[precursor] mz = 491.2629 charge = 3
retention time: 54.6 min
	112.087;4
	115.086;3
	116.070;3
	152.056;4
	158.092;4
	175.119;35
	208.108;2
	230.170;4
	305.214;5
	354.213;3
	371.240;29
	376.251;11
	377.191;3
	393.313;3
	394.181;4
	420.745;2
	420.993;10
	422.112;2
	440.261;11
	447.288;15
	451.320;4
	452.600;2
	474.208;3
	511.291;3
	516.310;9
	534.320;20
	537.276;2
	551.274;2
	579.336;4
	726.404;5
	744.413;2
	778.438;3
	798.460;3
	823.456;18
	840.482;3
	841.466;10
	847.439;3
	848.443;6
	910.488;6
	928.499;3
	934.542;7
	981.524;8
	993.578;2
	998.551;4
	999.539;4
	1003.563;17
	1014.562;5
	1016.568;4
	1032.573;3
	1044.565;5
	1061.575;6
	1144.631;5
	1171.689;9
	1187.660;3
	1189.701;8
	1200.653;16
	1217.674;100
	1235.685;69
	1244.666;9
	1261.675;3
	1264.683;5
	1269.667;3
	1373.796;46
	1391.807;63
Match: (tmtpro)-AASPFRS(ph)PVR [near certain, 99%]
Chemical formula: C56[13C]7H104N17[15N]2O19P | Mass error: -0.0 ppm | Explained intensity: 28% | Cleavages seen: 7 of 9 | Neutral mass: 1470.767 Da | Order not fixed by the main ion series: P4-F5, P8-V9
Assigned peaks: 175.119 is y1; 371.240 is y3; 376.251 is b1; 447.288 is b2; 534.320 is b3; 778.438 is b5; 934.542 is b6; 551.274 is b7^2+; 158.092 is y1-NH3; 354.213 is y3-NH3; 440.261 is y4-H3PO4; 840.482 is y7-H3PO4; 420.745 is y7-H3PO4^2+; 998.551 is y9-H3PO4; 516.310 is b3-H2O; 1003.563 is b7-H3PO4; 112.087 is Imm-R-NH3; 305.214 is tag ion

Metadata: Sample: Mus musculus. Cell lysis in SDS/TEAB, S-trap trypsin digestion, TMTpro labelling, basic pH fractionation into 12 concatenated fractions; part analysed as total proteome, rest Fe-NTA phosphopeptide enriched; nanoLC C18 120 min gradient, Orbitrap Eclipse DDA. Experimental condition: material: chondrocytes; extract: phosphopeptide enriched (Fe-NTA); fraction: 02. For digestion, trypsin was used.